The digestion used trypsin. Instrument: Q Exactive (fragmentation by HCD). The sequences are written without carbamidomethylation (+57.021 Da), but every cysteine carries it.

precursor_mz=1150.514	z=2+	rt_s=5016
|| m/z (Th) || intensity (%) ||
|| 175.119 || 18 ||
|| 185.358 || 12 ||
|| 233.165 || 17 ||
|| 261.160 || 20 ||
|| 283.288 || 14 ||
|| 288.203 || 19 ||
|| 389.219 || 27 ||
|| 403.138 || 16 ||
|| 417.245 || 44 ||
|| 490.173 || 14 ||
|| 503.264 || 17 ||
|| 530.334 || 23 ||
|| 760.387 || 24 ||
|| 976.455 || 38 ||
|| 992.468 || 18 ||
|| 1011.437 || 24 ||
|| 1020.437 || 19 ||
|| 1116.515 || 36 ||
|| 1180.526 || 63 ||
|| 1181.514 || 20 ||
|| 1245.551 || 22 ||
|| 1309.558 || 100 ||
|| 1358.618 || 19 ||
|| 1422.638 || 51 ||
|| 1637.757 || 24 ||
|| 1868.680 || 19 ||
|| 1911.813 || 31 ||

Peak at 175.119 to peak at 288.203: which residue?
Between the peaks lies a gap of 113.084, matching leucine or isoleucine (L/I), for which the residue mass is 113.084.

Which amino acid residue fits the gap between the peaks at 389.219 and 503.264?
The spacing comes out at 114.045. That corresponds to asparagine (N), residue mass 114.043.

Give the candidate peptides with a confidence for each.
1. FIQNCSQIEGM[+15.9949]SEDDIELR [99%]

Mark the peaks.
175.12 -> y1; 233.17 -> a2; 261.16 -> b2; 288.20 -> y2; 389.22 -> b3; 403.14 -> int. QNC; 417.25 -> y3; 490.17 -> int. QNCS; 503.26 -> b4; 530.33 -> y4; 760.39 -> y6; 976.46 -> y8; 1011.44 -> y17-H2O++; 1020.44 -> y17++; 1116.52 -> y10-CH4SO; 1180.53 -> y10; 1309.56 -> y11; 1422.64 -> y12; 1637.76 -> y14; 1911.81 -> y16

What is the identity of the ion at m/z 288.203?
m/z 288.203: y2, the last 2 residues (LR), charge 1+.